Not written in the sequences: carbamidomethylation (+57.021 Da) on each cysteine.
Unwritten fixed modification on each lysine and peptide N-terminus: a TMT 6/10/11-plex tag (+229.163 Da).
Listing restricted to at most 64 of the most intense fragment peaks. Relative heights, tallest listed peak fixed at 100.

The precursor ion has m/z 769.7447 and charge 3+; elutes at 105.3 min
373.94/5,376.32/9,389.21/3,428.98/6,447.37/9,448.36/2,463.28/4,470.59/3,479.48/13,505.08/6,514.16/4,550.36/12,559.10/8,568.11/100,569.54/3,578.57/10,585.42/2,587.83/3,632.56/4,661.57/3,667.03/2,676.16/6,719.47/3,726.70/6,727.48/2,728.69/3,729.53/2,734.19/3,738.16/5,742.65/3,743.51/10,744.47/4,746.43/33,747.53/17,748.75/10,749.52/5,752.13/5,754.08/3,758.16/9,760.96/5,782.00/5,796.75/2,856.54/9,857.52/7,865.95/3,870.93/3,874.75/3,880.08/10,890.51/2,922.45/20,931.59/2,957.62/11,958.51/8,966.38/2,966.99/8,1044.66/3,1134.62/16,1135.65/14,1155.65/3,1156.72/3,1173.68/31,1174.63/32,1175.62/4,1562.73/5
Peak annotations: y(5)++ at 373.94; y(1)+ at 376.32; y(2)+ at 463.28; b(7)++ at 479.48; y(3)+ at 550.36; y(9)++ at 568.11; b(9)-H2O++ at 578.57; b(5)+ at 743.51; b(5)+ isotope at 744.47; y(5)+ at 746.43; y(5)+ isotope at 747.53; b(6)+ at 856.54; y(7)+ at 890.51; b(7)+ at 957.62; b(7)+ isotope at 958.51; b(8)+ at 1044.66; y(9)+ at 1134.62; y(9)+ isotope at 1135.65; b(9)-H2O+ at 1155.65; b(9)+ at 1173.68
Suggested sequence: EVDGLLTSEPM[Oxidation]GSPVSSK
Confidence in the match: 0.99
Calculated mass: 2306.2081 Da | Precursor error: +1.8 ppm | Intensity explained: 57% | Backbone bonds with an ion: 10 of 17 | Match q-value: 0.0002 | Protein match: Ataxin-2-like protein (ATXN2L, Q8WWM7) | Position in protein: 582-599 | Protein's organism: Homo sapiens | Precursor neutral mass: 2306.212 Da | Order not fixed by the main ion series: E1-L5, P10-M11, G12-S13, P14-V15

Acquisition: Source species: Homo sapiens. The study develops small-molecule molecular glues that reprogram the CRL4-CRBN E3 ligase to degrade the Treg transcription factor Helios. Global proteomics in Jurkat cells treated with DMSO (triplicate) or 1 µM of compound ALV1 or ALV2 for 4 hours assesses degradation selectivity, with all conditions multiplexed in one TMT 11-plex pool analysed as 24 fractions. Sample conditions: run type: fraction series; strain: Jurkat; material: cells; health: T-cell acute lymphoblastic leukemia cell line; time: 4 hours; tmt channels: vehicle (DMSO) x3, ALV1 1 µM, ALV2 1 µM; fraction: 9. Enzyme used for proteolysis: trypsin. Spectra were acquired by CID fragmentation; the instrument was Orbitrap Fusion Lumos. Expect fragment mass errors of up to 0.5 m/z.